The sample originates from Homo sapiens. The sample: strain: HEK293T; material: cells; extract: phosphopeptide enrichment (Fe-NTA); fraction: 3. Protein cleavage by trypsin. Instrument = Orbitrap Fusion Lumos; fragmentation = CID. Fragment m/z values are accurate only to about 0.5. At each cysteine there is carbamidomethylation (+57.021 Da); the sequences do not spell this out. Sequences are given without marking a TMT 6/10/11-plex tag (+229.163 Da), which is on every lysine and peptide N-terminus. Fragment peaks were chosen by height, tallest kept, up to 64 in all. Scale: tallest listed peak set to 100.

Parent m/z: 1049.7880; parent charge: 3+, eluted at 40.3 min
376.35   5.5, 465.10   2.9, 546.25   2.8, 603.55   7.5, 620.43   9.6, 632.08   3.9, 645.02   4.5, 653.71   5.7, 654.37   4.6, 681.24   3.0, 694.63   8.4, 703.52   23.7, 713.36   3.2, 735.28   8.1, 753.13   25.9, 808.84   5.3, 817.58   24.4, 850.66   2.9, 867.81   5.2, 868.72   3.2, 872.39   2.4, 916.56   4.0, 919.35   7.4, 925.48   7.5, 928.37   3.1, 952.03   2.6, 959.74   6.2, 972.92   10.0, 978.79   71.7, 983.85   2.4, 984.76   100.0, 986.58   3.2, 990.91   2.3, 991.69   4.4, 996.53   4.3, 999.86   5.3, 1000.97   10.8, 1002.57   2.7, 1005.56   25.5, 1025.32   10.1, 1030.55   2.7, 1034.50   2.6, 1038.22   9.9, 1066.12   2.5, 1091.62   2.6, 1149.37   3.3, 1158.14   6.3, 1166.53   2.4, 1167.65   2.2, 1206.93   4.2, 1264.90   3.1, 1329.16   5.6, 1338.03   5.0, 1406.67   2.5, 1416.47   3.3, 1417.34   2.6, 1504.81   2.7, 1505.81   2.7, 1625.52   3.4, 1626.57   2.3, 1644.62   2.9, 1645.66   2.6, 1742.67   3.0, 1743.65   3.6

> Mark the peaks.
y1 +K = 376.35, y3 +ED = 620.43, y4 +D = 735.28, y12 = 1742.67, b4 = 713.36, b7 +TNY = 1091.62, b10²⁺ +NTV = 703.52, b11 +V = 1504.81, b11²⁺ = 753.13, b12²⁺ +E = 817.58, b16²⁺ = 1066.12, b20²⁺ = 1329.16, y6-H3PO4 = 919.35, y7-H3PO4 = 1034.50, y10-H3PO4 = 1416.47, y12-H3PO4 = 1644.62, b10-H2O²⁺ = 694.63, b15-H3PO4²⁺ = 959.74, b18-H3PO4²⁺ = 1158.14, y10-H3PO4 13C = 1417.34, b11 13C = 1505.81, y12-H3PO4 13C = 1645.66

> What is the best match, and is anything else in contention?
{"RNNVTNYNTVVETNS[+79.9663]DS[+79.9663]DDEDK": "85%", "RNNVTNYNTVVET[+79.9663]NSDS[+79.9663]DDEDK": "10%"}